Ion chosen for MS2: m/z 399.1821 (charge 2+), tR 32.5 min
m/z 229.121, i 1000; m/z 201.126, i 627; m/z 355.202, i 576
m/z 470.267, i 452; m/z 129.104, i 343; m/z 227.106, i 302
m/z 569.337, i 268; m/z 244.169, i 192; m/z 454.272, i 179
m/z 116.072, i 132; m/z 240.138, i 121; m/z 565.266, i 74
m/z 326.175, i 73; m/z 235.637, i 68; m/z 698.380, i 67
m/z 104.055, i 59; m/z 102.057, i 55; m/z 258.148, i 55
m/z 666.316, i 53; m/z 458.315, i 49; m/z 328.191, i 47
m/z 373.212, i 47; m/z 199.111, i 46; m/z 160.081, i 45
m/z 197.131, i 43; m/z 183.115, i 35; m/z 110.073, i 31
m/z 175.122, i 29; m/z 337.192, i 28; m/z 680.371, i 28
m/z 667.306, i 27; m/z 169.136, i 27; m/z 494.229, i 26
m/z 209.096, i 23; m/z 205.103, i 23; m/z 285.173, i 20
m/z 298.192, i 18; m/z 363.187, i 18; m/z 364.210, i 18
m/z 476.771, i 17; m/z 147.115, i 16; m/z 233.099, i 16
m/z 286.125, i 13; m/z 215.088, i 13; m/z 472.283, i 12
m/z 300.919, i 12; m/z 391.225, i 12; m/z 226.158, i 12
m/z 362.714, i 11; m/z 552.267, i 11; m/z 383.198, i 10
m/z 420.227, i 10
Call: MTAMGMR (90%)
Modified residues: none
Calculated mass: 796.3394 Da
Share of listed intensity explained: 6%
Cleavages seen: 5 of 6
Protein match: Threonine--tRNA ligase (thrS, A0AAW9KAG6)
Location: 570-576
Peaks accounted for:
m/z 229.121, i 1000, ann none; m/z 201.126, i 627, ann none; m/z 355.202, i 576, ann none
m/z 470.267, i 452, ann none; m/z 129.104, i 343, ann none; m/z 227.106, i 302, ann none
m/z 569.337, i 268, ann none; m/z 244.169, i 192, ann none; m/z 454.272, i 179, ann none
m/z 116.072, i 132, ann none; m/z 240.138, i 121, ann none; m/z 565.266, i 74, ann y5
m/z 326.175, i 73, ann none; m/z 235.637, i 68, ann none; m/z 698.380, i 67, ann none
m/z 104.055, i 59, ann Imm-M; m/z 102.057, i 55, ann none; m/z 258.148, i 55, ann none
m/z 666.316, i 53, ann y6; m/z 458.315, i 49, ann none; m/z 328.191, i 47, ann none
m/z 373.212, i 47, ann none; m/z 199.111, i 46, ann none; m/z 160.081, i 45, ann none
m/z 197.131, i 43, ann none; m/z 183.115, i 35, ann none; m/z 110.073, i 31, ann none
m/z 175.122, i 29, ann y1; m/z 337.192, i 28, ann none; m/z 680.371, i 28, ann none
m/z 667.306, i 27, ann none; m/z 169.136, i 27, ann none; m/z 494.229, i 26, ann y4
m/z 209.096, i 23, ann none; m/z 205.103, i 23, ann a2; m/z 285.173, i 20, ann none
m/z 298.192, i 18, ann none; m/z 363.187, i 18, ann y3; m/z 364.210, i 18, ann none
m/z 476.771, i 17, ann none; m/z 147.115, i 16, ann none; m/z 233.099, i 16, ann b2
m/z 286.125, i 13, ann b3-18; m/z 215.088, i 13, ann b2-18; m/z 472.283, i 12, ann none
m/z 300.919, i 12, ann none; m/z 391.225, i 12, ann none; m/z 226.158, i 12, ann none
m/z 362.714, i 11, ann none; m/z 552.267, i 11, ann none; m/z 383.198, i 10, ann none
m/z 420.227, i 10, ann none

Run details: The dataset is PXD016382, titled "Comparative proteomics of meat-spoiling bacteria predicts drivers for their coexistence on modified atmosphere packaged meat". Sample details: material: bacterial cells; medium: meat simulation medium; time: exponential growth phase. Protein digestion was performed with trypsin. Instrument and fragmentation method: Q Exactive HF-X, HCD.